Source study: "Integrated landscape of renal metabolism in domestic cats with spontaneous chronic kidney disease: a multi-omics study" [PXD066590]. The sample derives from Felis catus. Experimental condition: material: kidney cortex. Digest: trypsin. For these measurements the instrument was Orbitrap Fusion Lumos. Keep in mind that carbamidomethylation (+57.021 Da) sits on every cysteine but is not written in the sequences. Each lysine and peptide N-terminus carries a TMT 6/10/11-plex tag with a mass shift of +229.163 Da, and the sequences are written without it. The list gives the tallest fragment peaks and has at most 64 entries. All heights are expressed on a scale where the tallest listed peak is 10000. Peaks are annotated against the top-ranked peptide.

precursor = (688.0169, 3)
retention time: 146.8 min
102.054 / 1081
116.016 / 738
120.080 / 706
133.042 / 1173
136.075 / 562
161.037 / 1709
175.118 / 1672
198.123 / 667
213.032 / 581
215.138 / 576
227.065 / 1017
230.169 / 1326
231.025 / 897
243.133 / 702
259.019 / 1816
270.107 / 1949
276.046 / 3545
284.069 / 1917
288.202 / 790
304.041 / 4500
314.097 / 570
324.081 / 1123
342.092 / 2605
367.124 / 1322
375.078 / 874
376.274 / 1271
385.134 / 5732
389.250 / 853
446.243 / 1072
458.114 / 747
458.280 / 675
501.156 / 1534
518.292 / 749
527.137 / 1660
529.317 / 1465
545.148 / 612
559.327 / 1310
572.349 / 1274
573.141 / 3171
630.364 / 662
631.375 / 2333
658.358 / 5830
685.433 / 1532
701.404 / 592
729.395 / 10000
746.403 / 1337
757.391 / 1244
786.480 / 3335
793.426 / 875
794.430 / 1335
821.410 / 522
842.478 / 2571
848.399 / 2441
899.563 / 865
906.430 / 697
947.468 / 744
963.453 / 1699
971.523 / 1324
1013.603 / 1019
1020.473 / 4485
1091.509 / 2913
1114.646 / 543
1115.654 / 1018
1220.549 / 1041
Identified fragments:
102.054	immonium E
133.042	immonium C(cam)
175.118	y1
230.169	intact tag
288.202	y2
389.250	y3
458.280	b2
518.292	y4
529.317	b3
630.364	a4
631.375	y5
658.358	b4
701.404	a5
729.395	b5
746.403	y6
842.478	b6
906.430	y7
963.453	y8
971.523	b7
1020.473	y9
1091.509	y10
1220.549	y11
Top hit: DLAEALEAGGCDLETLR
ID confidence: very strong, 99%
Modifications: only the fixed ones | Formula: C83[13C]4H145N22[15N]O32S | Monoisotopic mass: 2061.0251 Da | Precursor mass error: +1.8 ppm | Intensity explained: 42% | Bond coverage: 15 of 16 | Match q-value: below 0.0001 | Protein's organism: Felis catus | Order taken from the database: D1-L2